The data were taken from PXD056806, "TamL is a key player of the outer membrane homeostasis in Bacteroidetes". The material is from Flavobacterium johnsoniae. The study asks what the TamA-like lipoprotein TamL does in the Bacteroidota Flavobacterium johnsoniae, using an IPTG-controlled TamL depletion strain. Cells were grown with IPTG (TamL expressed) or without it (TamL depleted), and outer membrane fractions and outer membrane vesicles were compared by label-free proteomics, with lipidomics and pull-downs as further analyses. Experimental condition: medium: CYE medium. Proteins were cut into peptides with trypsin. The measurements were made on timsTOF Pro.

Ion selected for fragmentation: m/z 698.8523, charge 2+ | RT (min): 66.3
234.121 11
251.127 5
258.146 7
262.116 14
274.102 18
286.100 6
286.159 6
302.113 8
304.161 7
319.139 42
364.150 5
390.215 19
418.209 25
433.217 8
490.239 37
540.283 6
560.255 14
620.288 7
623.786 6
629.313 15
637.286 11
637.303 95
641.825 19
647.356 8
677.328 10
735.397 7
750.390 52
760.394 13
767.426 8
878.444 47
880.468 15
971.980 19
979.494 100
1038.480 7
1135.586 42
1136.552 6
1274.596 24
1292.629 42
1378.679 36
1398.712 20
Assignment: NFGVTQIFGSGNR
Match confidence: 99%
Error: +0.4 ppm | Bond coverage: 9 of 12 | From protein: TonB-dependent Receptor Plug Domain (SAMN05444388_101216, A0A1M5G1Z3) | Position in protein: 643-655 | Neutral mass: 1395.690 Da | Termini: one end was not made by the enzyme
Annotation:
234.121 11 a2+
251.127 5 ?
258.146 7 GVT internal
262.116 14 b2+
274.102 18 ?
286.100 6 ?
286.159 6 ?
302.113 8 b3-NH3+
304.161 7 ?
319.139 42 b3+
364.150 5 ?
390.215 19 a4+
418.209 25 b4+
433.217 8 y4+
490.239 37 y5+
540.283 6 ?
560.255 14 ?
620.288 7 y6-NH3+
623.786 6 ?
629.313 15 b6-H2O+
637.286 11 ?
637.303 95 y6+
641.825 19 y12++
647.356 8 ?
677.328 10 ?
735.397 7 ?
750.390 52 y7+
760.394 13 b7+
767.426 8 ?
878.444 47 y8+
880.468 15 ?
971.980 19 ?
979.494 100 y9+
1038.480 7 ?
1135.586 42 y11+
1136.552 6 ?
1274.596 24 ?
1292.629 42 ?
1378.679 36 ?
1398.712 20 ?